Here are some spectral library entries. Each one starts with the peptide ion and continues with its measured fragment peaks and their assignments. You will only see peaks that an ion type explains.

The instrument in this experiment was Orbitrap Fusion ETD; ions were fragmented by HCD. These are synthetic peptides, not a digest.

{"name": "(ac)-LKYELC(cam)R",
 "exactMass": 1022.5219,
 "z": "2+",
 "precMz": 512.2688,
 "data": [[128.107, 9.8, "a1"], [129.112, 2.1, "imm. R"], [136.075, 1.5, "imm. Y"], [156.101, 3.2, "b1"], [175.118, 5.5, "y1"], [284.196, 2.3, "b2"], [292.165, 1.3, "internal-KY"], [335.147, 4.0, "y2"], [419.264, 3.0, "a3"], [426.208, 11.4, "y6-NH3^2"], [429.252, 4.7, "b3-H2O"], [434.720, 49.1, "y6^2"], [447.263, 6.2, "b3"], [448.233, 12.8, "y3"], [503.262, 11.9, "prec-H2O^2"], [576.305, 1.5, "b4"], [577.276, 37.5, "y4"], [740.339, 100.0, "y5"], [868.436, 14.4, "y6"]]}
Assignment confidence: probable

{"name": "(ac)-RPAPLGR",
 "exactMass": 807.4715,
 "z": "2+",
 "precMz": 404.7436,
 "data": [[112.087, 7.4, "imm. R-NH3"], [141.102, 4.4, "internal-PA-CO"], [158.091, 6.5, "y1-NH3"], [169.097, 8.5, "internal-PA"], [175.119, 21.4, "y1"], [199.119, 68.9, "b1"], [215.114, 6.6, "y2-NH3"], [221.643, 4.9, "y4^2"], [232.633, 3.2, "b4^2"], [279.144, 5.2, "b2-NH3"], [305.687, 20.8, "y6^2"], [367.208, 14.5, "b3"], [395.737, 2.4, "prec-H2O^2"], [425.251, 7.2, "y4-NH3"], [442.277, 27.1, "y4"], [513.314, 7.1, "y5"], [549.351, 7.0, "a5"], [577.346, 12.2, "b5"], [606.374, 3.2, "a6"], [610.367, 100.0, "y6"], [634.369, 12.2, "b6"]]}
Assignment confidence: probable

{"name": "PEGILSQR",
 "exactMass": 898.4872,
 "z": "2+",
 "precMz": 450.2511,
 "data": [[175.119, 7.1, "y1"], [199.108, 44.6, "a2"], [216.097, 1.1, "internal-SQ"], [227.103, 28.2, "b2"], [284.124, 20.2, "b3"], [286.151, 2.2, "y2-NH3"], [300.155, 1.4, "internal-EGI"], [303.177, 1.9, "y2"], [369.213, 12.8, "a4"], [373.183, 3.4, "y3-NH3"], [390.210, 15.0, "y3"], [397.208, 5.8, "b4"], [441.246, 3.5, "prec-H2O^2"], [482.300, 1.8, "a5"], [486.269, 2.4, "y4-NH3"], [503.294, 35.6, "y4"], [510.291, 1.2, "b5"], [616.377, 7.1, "y5"], [655.387, 1.2, "y6-H2O"], [656.376, 2.3, "y6-NH3"], [673.399, 100.0, "y6"], [784.431, 6.6, "y7-H2O"], [802.442, 66.5, "y7"]]}
Assignment confidence: confident